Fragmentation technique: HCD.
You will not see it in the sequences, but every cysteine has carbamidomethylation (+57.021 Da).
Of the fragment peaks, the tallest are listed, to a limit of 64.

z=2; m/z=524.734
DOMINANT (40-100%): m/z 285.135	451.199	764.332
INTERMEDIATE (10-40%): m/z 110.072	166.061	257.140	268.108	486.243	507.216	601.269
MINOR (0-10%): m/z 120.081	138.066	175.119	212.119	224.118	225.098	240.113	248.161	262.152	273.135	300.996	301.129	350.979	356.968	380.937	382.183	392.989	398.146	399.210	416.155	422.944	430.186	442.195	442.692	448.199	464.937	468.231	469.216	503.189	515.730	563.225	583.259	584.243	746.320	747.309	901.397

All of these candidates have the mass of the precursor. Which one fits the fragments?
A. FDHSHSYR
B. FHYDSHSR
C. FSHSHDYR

Select B (FHYDSHSR).

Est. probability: 99%
Peak labels:
110.072	immonium H
120.081	immonium F
175.119	y1
225.098	int SH
257.140	a2
262.152	y2
273.135	int HY-28
285.135	b2
301.129	int HY
382.183	y3-17
399.210	y3
416.155	int HYD
430.186	b3-18
442.195	y7-18(2+)
442.692	y7-18(2+) iso1
448.199	b3
451.199	y7(2+)
468.231	y4-18
469.216	y4-17
486.243	y4
503.189	int HYDS
515.730	parent-18(2+)
563.225	b4
583.259	y5-18
584.243	y5-17
601.269	y5
746.320	y6-18
747.309	y6-17
764.332	y6
901.397	y7